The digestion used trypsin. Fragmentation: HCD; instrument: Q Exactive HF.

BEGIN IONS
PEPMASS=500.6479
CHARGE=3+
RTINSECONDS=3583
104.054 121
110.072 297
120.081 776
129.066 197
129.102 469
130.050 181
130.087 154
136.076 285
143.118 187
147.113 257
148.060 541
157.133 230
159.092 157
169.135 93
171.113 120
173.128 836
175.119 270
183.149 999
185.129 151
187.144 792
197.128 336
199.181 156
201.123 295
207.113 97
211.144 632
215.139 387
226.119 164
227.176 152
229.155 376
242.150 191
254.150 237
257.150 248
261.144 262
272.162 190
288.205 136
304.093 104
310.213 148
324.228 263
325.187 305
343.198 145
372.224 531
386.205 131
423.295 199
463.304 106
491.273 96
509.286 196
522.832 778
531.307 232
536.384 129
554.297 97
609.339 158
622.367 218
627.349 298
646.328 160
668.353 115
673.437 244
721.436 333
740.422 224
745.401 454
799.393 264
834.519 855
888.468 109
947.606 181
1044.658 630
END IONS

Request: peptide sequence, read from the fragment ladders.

Precursor (3+) at m/z 500.6479: neutral mass 1498.922 Da.

y series, read from the C-terminus, starting from water plus a proton (19.018):
y1 147.113: +128.095 = K
y3 372.224: +225.111 = a gap that may be P + Q (this step gives no order)
y4 509.286: +137.062 = H
y5 622.367: +113.081 = L/I
y6 721.436: +99.069 = V
y7 834.519: +113.083 = L/I
y8 947.606: +113.087 = L/I
y9 1044.658: +97.052 = P
MH+ exceeds the last y ion by 455.27, corresponding to a gap of unknown composition

Starting from a proton (1.007), the b series reads from the N-terminus:
b(n) 129.066: +128.059 = a gap that may be Q, or A + G (this step gives no order)
b(n) 242.150: +113.084 = L/I
b(n) 343.198: +101.048 = T

The complement of y 1044.658 lies 113.08 from b 343.198: L/I

The steps fix <128.059>LTLPLLVLH<225.111>K, where a mass stands for residues that they leave open. Read L as L or I.

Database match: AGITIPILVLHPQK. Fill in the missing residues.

- AG: calculated 128.059, observed 128.059
- PQ: calculated 225.111, observed 225.111
Total: 1498.924 Da calculated, 1498.922 Da from the precursor.

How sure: near certain, 99%
Peak identities:
  147.113 y1
  372.224 y3
  509.286 y4
  622.367 y5
  721.436 y6
  834.519 y7
  947.606 y8
  1044.658 y9
  522.832 y9++
  129.066 b2
  242.150 b3
  343.198 b4
  129.102 y1-H2O
  130.087 y1-NH3
  491.273 y4-H2O
  325.187 b4-H2O
  254.150 int(GIT-H2O)
  272.162 int(GIT)
  324.228 int(IPI)
  423.295 int(PILV)
  463.304 int(LVLH)
  536.384 int(PILVL)
  673.437 int(PILVLH)
  110.072 Imm-H